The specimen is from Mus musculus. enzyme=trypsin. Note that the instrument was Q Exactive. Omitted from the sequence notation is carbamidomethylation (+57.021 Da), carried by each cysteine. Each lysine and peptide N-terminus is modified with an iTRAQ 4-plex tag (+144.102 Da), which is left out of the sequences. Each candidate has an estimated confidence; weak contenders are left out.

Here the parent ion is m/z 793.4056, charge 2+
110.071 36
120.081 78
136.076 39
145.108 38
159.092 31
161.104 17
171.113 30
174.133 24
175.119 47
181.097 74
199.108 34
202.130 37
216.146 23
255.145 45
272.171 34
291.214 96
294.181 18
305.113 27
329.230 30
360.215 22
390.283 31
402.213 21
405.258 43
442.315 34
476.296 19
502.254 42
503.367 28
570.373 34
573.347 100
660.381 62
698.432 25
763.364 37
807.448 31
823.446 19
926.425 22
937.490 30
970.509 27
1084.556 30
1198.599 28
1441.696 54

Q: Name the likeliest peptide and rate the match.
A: GWNFNYLQFPR
Confidence in the match: 99%

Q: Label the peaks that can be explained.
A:
120.081 → imm(F)
136.076 → imm(Y)
145.108 → intact tag
159.092 → imm(W)
174.133 → a1
175.119 → y1
202.130 → b1
255.145 → y2-NH3
272.171 → y2
360.215 → a2
402.213 → y3-NH3
502.254 → b3
660.381 → y5
763.364 → b5
823.446 → y6
926.425 → b6
937.490 → y7
1084.556 → y8
1198.599 → y9

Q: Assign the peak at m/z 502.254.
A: m/z 502.254: b3, the first 3 residues (GWN), charge 1+.